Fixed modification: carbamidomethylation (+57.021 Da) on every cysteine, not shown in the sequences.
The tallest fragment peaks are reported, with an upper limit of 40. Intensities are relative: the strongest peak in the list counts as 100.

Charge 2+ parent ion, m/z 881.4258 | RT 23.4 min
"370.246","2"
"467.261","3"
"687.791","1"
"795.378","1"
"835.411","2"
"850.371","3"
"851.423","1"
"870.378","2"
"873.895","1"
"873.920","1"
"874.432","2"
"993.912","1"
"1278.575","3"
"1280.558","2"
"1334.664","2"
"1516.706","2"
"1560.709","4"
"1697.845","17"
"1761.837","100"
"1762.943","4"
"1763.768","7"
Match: KQLNPTETGEM(+15.99)VAGDR
Reliability: 0.60
Measured neutral mass: 1760.837 Da
Labelled peaks: {"b(3)": 370.246, "b(4)-NH3": 467.261, "y(13)-H2O 2+": 687.791, "y(8)": 850.371, "y(12)": 1278.575, "precursor": 1761.837}

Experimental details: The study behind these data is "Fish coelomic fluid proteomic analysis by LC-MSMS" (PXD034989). Enzyme used for proteolysis: trypsin. The data come from timsTOF Pro.